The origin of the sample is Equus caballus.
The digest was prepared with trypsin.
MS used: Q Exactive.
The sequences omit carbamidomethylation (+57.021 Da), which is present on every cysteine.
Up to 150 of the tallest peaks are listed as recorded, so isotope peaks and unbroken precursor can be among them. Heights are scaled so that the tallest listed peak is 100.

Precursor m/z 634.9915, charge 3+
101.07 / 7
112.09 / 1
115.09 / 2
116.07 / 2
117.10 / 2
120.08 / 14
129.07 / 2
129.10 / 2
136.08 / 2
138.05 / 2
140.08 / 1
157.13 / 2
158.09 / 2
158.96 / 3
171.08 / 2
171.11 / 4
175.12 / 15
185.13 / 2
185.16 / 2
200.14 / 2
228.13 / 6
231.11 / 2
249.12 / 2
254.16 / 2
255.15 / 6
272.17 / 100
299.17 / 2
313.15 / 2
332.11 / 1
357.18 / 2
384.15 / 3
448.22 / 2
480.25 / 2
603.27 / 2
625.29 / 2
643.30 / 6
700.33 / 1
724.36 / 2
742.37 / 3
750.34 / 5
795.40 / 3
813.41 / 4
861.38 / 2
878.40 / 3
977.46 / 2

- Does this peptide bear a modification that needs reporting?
  No, none.

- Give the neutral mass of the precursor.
  M = (m/z − 1.00728) × 3 = 1901.953 Da.

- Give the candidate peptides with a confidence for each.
  IGADGTQVAIVQFTDDPR
Match probability: 99%

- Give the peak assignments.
  y2 = 272.17, y1 = 175.12, immonium F = 120.08, immonium Q = 101.07, y2-NH3 = 255.15, int. QV = 228.13, b7 = 643.30, y6 = 750.34, b2 = 171.11, b9 = 813.41, b8 = 742.37, y7 = 878.40, b9-H2O = 795.40, y5 = 603.27, y1-NH3 = 158.09, y8 = 977.46, b7-H2O = 625.29, y2-H2O = 254.16, b4 = 357.18, int. FT-H2O = 231.11, b8-H2O = 724.36, int. FT = 249.12, y7-NH3 = 861.38, int. AI = 185.13, int. GA = 129.07, int. QVA = 299.17, int. AI-CO = 157.13, int. QV-CO = 200.14, int. TDD = 332.11, immonium R-NH3 = 112.09

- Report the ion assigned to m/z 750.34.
  The signal at m/z 750.34 is annotated y6: the last 6 residues (FTDDPR), charge 1+.

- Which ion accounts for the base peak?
  For m/z 272.17, the assignment is y2: the last 2 residues (PR), charge 1+.

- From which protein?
  Collagen alpha-1(XIV) chain (COL14A1, A0A9L0RD15), residues 1065 to 1082.